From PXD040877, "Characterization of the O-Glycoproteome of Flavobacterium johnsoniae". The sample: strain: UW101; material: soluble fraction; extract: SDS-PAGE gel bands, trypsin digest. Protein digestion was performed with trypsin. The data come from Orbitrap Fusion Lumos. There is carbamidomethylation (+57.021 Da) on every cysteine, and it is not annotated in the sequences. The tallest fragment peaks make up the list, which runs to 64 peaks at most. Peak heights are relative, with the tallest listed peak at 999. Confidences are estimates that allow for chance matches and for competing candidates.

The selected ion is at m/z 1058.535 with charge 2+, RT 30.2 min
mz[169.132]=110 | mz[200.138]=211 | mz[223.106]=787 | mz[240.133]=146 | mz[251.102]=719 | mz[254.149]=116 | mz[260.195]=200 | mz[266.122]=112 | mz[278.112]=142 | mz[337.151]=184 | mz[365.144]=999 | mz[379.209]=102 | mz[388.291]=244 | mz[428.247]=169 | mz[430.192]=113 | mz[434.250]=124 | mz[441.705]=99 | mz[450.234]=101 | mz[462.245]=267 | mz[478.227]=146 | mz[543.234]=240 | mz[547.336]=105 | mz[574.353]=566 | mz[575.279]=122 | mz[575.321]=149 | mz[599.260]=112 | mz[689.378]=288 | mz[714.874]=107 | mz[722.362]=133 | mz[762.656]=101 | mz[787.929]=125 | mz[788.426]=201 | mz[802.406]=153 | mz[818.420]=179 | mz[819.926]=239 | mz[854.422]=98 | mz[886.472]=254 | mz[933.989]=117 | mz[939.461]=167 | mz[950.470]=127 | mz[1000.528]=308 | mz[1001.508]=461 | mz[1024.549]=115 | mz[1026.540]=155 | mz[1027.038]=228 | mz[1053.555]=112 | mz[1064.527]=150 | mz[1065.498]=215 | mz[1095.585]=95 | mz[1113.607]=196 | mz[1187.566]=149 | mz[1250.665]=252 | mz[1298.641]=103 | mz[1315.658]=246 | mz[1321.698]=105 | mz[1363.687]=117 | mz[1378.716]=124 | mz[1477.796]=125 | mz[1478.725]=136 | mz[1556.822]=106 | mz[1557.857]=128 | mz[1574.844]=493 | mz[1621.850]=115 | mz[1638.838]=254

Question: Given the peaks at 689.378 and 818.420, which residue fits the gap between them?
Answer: Between the peaks lies a gap of 129.042, matching glutamate (E), for which the residue mass is 129.043.

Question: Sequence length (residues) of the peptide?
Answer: The peptide has 19 residues.

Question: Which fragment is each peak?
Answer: 260.195: y2; 388.291: y3; 574.353: y5; 689.378: y6; 818.420: y7; 1064.527: y9; 1638.838: y15; 819.926: y15++; 251.102: b2; 365.144: b3; 478.227: b4; 575.279: b5; 802.406: b8; 939.461: b9; 1298.641: b12; 1000.528: y9-CH4SO; 1113.607: y10-CH4SO; 1250.665: y11-CH4SO; 1321.698: y12-CH4SO; 1378.716: y13-CH4SO; 1477.796: y14-CH4SO; 1574.844: y15-CH4SO; 787.929: y15-CH4SO++; 1363.687: b13-CH4SO; 1478.725: b14-CH4SO; 223.106: a2; 337.151: a3; 450.234: a4; 1026.540: precursor-CH4SO++; 254.149: internal PVG; 266.122: internal GAH; 278.112: internal YN; 379.209: internal GAHL; 428.247: internal GEKI; 430.192: internal N(+0.98)GEK; 462.245: internal PVGAH; 788.426: y15-CH4SO++ 13C; 1027.038: precursor-CH4SO++ 13C

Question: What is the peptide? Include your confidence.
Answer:
- SYNLPVGAHLM(+15.99)VEN(+0.98)GEKIK	0.99

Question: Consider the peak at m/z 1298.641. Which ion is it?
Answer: The peak at m/z 1298.641 comes from b12, that is, the first 12 residues (SYNLPVGAHLMV), charge 1+.